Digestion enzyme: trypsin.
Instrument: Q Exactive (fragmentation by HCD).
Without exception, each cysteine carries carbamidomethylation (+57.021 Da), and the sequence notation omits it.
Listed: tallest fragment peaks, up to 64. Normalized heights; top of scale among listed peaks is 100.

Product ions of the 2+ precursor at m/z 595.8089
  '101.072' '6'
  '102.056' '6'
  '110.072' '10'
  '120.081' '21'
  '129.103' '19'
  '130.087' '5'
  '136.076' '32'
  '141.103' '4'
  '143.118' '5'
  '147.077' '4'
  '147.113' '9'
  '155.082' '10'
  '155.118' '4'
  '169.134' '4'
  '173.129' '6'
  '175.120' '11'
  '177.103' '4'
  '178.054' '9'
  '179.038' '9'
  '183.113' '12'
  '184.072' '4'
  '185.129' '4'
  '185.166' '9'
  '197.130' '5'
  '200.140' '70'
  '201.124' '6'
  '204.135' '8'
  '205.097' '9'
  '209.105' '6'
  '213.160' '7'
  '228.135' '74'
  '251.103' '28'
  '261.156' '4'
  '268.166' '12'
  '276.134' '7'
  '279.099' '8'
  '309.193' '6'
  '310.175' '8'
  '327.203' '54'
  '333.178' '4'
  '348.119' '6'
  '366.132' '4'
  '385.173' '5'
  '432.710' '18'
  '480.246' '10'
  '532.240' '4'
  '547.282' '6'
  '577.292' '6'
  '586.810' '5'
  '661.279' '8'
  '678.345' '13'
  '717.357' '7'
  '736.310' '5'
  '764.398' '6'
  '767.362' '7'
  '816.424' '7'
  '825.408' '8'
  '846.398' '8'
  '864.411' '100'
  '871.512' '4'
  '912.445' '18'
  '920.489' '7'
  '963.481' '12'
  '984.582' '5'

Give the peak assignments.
{"102.056": "E immonium", "120.081": "F immonium", "129.103": "y1-H2O", "130.087": "y1-NH3", "147.113": "y1", "155.082": "internal PG", "169.134": "internal VP-CO", "185.166": "internal LV-CO", "197.130": "internal VP", "200.140": "a2", "204.135": "y2", "213.160": "internal LV", "228.135": "b2", "309.193": "b3-H2O", "310.175": "b3-NH3", "327.203": "b3", "333.178": "y3", "385.173": "internal PGTE", "432.710": "y8++", "480.246": "y4", "532.240": "internal PGTEF", "767.362": "y7", "846.398": "y8-H2O", "864.411": "y8", "963.481": "y9"}

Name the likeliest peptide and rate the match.
* NLVPGTEFEGK	0.99